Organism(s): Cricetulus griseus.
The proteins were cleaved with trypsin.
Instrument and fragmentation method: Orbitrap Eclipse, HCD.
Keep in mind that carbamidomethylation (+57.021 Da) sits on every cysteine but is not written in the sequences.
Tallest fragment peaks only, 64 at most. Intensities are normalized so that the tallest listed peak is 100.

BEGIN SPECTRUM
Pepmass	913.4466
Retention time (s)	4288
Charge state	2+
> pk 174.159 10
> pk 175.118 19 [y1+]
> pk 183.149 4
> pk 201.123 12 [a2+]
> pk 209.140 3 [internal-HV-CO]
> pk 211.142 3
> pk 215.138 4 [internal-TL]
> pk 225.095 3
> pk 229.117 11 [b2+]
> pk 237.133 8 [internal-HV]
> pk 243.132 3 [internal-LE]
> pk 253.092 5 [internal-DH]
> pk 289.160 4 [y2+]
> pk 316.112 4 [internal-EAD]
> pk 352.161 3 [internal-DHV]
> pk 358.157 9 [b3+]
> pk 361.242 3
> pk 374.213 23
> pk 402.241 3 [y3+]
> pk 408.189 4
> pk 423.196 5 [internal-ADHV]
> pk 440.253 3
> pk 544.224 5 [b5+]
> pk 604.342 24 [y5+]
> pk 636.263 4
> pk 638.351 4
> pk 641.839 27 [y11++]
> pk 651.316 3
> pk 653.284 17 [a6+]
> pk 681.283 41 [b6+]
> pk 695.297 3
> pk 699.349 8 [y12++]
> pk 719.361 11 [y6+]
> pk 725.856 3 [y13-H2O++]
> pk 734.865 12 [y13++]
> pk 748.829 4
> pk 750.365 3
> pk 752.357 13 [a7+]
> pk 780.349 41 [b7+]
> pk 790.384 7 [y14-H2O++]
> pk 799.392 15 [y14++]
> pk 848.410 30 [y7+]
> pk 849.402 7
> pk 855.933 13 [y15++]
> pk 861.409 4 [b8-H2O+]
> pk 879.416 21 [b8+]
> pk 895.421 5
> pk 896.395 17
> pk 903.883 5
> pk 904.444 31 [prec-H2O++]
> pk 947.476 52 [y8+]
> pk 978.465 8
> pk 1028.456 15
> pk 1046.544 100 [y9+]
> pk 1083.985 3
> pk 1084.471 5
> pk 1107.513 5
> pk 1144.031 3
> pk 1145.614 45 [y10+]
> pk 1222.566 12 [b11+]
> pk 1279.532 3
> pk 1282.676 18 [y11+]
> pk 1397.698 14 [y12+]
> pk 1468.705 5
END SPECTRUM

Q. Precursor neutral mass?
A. Taking the proton mass 1.00728 off the m/z and then multiplying by 2 gives 1824.879 Da.

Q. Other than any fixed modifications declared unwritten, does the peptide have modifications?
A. No, nothing to report.

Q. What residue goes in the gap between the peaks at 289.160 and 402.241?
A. Observed difference: 113.081. Matching residue: leucine or isoleucine (L/I). Residue mass: 113.084.

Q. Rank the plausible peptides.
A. DLEADHVVVEDTTLNR - high, 99%

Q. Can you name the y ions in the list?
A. y1, y2, y3, y5, y6, y7, y8, y9, y10, y11, y12, y13, y14 and y15.